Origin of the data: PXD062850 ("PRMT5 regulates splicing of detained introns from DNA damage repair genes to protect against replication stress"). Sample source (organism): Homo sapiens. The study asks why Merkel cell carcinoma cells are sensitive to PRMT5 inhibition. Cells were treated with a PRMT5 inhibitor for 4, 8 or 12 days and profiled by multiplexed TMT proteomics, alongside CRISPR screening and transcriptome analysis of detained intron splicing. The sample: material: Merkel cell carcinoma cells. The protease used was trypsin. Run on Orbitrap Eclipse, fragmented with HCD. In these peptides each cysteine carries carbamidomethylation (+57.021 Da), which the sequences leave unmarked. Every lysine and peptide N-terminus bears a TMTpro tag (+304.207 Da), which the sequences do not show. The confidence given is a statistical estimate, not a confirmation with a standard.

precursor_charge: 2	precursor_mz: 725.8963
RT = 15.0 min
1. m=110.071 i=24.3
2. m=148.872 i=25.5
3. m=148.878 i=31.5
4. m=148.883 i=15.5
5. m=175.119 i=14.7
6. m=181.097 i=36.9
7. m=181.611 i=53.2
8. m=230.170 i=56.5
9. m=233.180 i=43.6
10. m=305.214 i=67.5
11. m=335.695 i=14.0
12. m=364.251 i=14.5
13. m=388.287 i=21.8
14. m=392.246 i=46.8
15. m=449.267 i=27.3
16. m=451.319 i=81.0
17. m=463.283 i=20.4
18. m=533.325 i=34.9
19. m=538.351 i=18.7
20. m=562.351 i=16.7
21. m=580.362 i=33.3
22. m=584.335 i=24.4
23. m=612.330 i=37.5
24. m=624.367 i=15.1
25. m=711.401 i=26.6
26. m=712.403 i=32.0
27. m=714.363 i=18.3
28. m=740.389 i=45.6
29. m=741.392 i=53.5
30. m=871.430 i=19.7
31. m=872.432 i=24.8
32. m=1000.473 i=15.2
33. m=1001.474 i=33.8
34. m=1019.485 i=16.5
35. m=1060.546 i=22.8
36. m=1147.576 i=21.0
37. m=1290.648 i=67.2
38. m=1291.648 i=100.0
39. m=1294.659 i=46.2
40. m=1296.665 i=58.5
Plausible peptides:
#1 SGYQMEK (99%)
PTMs: only the fixed ones | Theoretical neutral mass: 1449.7783 Da | Error: -0.2 ppm | Cleavages seen: 6 of 6 | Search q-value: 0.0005 | Protein's organism: Homo sapiens
Peak assignments: tag ion (305.214) | a(1) (364.251) | b(1) (392.246) | b(2) (449.267) | y(1) (451.319) | y(2)-H2O (562.351) | y(2) (580.362) | a(3) (584.335) | b(3) (612.330) | y(3) (711.401) | b(4) (740.389) | b(5) (871.430) | b(6) (1000.473)